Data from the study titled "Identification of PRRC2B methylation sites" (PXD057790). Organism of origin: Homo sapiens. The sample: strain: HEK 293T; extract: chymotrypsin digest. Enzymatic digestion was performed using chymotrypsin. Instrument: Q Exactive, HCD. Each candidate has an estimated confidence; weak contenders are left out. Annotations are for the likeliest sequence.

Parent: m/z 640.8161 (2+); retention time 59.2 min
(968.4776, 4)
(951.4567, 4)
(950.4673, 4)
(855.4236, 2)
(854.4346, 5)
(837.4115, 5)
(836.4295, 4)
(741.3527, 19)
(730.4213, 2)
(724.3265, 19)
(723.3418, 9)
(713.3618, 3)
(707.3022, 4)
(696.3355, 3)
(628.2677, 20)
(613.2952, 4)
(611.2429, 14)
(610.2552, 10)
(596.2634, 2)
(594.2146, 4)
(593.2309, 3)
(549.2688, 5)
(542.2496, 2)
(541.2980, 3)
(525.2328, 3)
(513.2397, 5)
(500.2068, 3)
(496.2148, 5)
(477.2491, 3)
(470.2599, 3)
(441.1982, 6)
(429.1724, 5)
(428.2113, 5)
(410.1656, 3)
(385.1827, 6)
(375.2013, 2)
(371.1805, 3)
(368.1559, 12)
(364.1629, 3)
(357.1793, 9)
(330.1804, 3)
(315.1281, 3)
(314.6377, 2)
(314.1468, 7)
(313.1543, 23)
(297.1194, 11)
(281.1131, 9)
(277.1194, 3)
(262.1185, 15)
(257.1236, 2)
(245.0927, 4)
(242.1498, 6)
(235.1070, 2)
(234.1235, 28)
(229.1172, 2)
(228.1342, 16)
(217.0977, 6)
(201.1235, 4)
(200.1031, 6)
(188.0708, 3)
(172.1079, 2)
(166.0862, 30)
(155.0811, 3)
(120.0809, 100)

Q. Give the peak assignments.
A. 166.0862 y_1 +F, 313.1543 y_2 +F, 200.1031 b_2 +QA, 314.1468 b_3 +N, 385.1827 b_4 +A, 513.2397 b_5 +Q, 628.2677 b_6 +D, 741.3527 b_7 +I, 854.4346 b_8 +I, 968.4776 b_9 +N, 297.1194 b_3-NH3, 368.1559 b_4-NH3, 496.2148 b_5-NH3, 610.2552 b_6-H2O, 611.2429 b_6-NH3, 723.3418 b_7-H2O, 724.3265 b_7-NH3, 836.4295 b_8-H2O, 837.4115 b_8-NH3, 950.4673 b_9-H2O, 951.4567 b_9-NH3, 172.1079 a_2, 713.3618 a_7, 201.1235 internal-DI-CO, 228.1342 internal-IN, 229.1172 internal-DI, 234.1235 internal-NF-CO, 257.1236 internal-ANA, 262.1185 internal-NF, 315.1281 internal-AQD, 357.1793 internal-QDI, 375.2013 internal-INF, 428.2113 internal-AQDI, 429.1724 internal-NAQD, 470.2599 internal-QDII, 120.0809 imm F

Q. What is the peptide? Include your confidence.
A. QANAQDIINFF
Confidence: 99%